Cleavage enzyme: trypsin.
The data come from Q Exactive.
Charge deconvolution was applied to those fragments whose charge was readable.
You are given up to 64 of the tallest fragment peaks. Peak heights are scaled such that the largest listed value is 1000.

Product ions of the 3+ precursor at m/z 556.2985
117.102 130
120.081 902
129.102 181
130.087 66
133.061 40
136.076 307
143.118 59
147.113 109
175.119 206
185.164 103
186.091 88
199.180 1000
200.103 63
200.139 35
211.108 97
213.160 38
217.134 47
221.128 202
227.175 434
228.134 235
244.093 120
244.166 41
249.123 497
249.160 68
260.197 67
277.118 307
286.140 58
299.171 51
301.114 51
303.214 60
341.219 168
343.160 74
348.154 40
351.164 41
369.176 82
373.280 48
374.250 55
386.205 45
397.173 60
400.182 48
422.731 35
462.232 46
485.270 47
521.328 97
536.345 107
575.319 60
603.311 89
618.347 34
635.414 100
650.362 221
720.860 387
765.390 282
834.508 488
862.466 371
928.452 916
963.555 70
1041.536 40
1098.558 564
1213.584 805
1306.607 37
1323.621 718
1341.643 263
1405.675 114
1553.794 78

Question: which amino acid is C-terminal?
Arginine, symbol R.

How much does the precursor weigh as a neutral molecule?
1665.874 Da, from (m/z − 1.00728) × 3.

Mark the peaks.
| m/z | ion |
|---|---|
| 175.119 | y(1) |
| 303.214 | y(2) |
| 374.250 | y(3) |
| 650.362 | y(5) |
| 765.390 | y(6) |
| 928.452 | y(7) |
| 1041.536 | y(8) |
| 1098.558 | y(9) |
| 1213.584 | y(10) |
| 1341.643 | y(11) |
| 720.860 | y(12)²⁺ |
| 1553.794 | y(13) |
| 227.175 | b(2) |
| 1323.621 | y(11)-H2O |
| 199.180 | a(2) |
| 185.164 | int IV-CO |
| 200.139 | int AK |
| 213.160 | int IV |
| 228.134 | int VQ |
| 244.093 | int QD |
| 249.123 | int EF-CO |
| 277.118 | int EF |
| 286.140 | int DGI |
| 301.114 | int QDG |
| 341.219 | int IVQ |
| 343.160 | int VQD |
| 348.154 | int EFA |
| 400.182 | int VQDG |
| 120.081 | imm F |
| 136.076 | imm Y |

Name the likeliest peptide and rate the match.
IIVQDGIYDEFAKR
Match probability: 99%

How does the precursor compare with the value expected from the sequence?
The error is +0.6 ppm relative to the theoretical m/z of 556.2982.

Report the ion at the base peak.
That peak, m/z 199.180, is a(2): the first 2 residues (II), charge 1+, minus CO.

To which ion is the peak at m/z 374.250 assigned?
That's y(3) at m/z 374.250, in other words the last 3 residues (AKR), charge 1+.

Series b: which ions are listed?
b2.